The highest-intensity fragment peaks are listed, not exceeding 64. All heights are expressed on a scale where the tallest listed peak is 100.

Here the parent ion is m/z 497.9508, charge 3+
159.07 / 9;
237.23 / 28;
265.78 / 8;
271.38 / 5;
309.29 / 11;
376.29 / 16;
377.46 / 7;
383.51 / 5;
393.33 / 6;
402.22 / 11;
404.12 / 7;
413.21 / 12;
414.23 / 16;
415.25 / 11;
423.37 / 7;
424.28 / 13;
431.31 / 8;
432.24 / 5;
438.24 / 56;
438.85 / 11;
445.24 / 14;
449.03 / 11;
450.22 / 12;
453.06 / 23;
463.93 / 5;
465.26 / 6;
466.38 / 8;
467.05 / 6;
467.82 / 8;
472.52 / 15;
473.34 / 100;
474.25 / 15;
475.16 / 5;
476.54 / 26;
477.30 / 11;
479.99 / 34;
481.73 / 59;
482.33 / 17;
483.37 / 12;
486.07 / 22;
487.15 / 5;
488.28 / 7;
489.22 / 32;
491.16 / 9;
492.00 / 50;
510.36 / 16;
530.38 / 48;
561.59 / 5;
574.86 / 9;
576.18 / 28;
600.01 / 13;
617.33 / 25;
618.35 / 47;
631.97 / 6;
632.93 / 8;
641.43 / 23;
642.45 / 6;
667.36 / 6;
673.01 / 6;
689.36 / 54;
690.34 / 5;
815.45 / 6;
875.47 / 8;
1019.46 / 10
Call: (tmt)-SGAPFWSGPK(tmt) - near certain
Mods: a TMT 6/10/11-plex tag on the N-terminus and a TMT 6/10/11-plex tag on K10 | Chemical formula: C65[13C]8H108N14[15N]2O17 | Calculated mass: 1490.8287 Da | Precursor mass error: +1.2 ppm | Intensity explained: 50% | Backbone bonds with an ion: 6 of 9 | Taxon: Homo sapiens | Measured neutral mass: 1490.831 Da | Termini: one end was not made by the enzyme
Matched peaks: 159.07 [immonium W], 237.23 [y2²⁺], 265.78 [y3²⁺], 309.29 [y4²⁺], 376.29 [y1], 393.33 [y5-H2O²⁺], 402.22 [y5²⁺], 438.24 [b6²⁺], 445.24 [b3], 473.34 [y2], 474.25 [y2 iso1], 481.73 [b7²⁺], 492.00 [prec-H2O³⁺], 510.36 [b8²⁺], 530.38 [y3], 617.33 [y4], 689.36 [b5], 690.34 [b5 iso1], 875.47 [b6], 1019.46 [b8]

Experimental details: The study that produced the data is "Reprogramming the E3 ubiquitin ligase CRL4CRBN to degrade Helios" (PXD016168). Material from Homo sapiens was analysed. Sample conditions: run type: fraction series; strain: Jurkat; material: cells; health: T-cell acute lymphoblastic leukemia cell line; time: 4 hours; tmt channels: vehicle (DMSO) x3, ALV1 1 µM, ALV2 1 µM; fraction: 3. enzyme=trypsin. Mass spectrometer Orbitrap Fusion Lumos, fragmentation CID. MS2 resolution: low (0.5 m/z tolerance).